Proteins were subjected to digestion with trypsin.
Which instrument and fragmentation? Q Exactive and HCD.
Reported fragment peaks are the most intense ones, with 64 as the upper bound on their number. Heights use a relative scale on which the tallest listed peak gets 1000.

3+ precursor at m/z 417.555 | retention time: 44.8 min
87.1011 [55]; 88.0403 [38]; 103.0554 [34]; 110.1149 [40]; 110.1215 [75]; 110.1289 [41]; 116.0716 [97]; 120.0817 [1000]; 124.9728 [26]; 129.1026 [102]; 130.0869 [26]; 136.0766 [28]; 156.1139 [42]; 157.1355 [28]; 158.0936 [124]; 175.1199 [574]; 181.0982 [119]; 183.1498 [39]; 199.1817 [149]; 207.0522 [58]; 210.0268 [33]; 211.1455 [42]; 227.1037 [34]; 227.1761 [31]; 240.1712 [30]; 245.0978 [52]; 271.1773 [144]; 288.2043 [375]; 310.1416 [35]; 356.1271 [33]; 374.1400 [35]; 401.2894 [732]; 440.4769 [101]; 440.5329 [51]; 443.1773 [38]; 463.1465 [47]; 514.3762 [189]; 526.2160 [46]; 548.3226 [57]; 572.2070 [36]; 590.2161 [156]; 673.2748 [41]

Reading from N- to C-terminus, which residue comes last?
R, arginine.

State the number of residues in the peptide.
Number of residues: 10.

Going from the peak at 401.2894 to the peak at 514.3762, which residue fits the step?
The residue mass of leucine or isoleucine (L/I) is 113.0841, which matches the gap of 113.0868.

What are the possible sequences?
M(ox)PETDFLIIR, near certain

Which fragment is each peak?
175.1199: y1, 288.2043: y2, 401.2894: y3, 514.3762: y4, 245.0978: b2, 374.1400: b3, 590.2161: b5, 158.0936: y1-NH3, 271.1773: y2-NH3, 181.0982: b2-CH4SO, 310.1416: b3-CH4SO, 356.1271: b3-H2O, 526.2160: b5-CH4SO, 572.2070: b5-H2O, 199.1817: int(LI-CO), 227.1037: int(PE), 227.1761: int(LI), 443.1773: int(PETD), 88.0403: imm. D, 120.0817: imm. F

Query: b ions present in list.
b2, b3 and b5.

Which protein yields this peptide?
Transcription initiation factor TFIID subunit 1-like (TAF1L, Q8IZX4), residues 776 to 785; number of other genes with the same peptide: 1.